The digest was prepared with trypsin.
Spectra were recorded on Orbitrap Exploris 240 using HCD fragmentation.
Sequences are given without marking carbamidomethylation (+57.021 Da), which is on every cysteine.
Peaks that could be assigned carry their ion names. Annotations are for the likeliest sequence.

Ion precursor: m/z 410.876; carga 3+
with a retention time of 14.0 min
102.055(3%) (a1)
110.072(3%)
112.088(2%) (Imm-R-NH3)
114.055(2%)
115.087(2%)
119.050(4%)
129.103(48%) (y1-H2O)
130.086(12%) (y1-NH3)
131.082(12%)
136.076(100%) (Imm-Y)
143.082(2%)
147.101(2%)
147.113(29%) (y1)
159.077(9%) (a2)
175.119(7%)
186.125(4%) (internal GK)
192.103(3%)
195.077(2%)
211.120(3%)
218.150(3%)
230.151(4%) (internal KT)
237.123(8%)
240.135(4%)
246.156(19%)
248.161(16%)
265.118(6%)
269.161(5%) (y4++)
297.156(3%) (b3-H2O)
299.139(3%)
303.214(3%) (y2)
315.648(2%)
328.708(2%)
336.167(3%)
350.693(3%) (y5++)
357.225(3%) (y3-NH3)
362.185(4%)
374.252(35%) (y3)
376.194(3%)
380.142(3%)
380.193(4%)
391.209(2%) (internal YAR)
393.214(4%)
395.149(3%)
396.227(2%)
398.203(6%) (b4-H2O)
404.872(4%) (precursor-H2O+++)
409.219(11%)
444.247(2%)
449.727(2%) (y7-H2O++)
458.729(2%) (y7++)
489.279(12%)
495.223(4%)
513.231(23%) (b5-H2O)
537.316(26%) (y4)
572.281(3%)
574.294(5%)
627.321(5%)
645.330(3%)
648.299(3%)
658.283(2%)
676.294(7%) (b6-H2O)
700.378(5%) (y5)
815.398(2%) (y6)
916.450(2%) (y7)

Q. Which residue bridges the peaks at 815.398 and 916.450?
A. The separation is 101.052, consistent with threonine (T) at residue mass 101.048.

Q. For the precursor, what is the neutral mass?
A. The expression (m/z − 1.00728) × 3 evaluates to 1229.606 Da.

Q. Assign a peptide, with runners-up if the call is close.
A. EGKTDYYARK
Confidence: 0.99

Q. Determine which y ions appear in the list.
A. y1, y2, y3, y4, y5, y6 and y7.

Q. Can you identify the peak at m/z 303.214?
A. m/z 303.214 is y2: the last 2 residues (RK), charge 1+.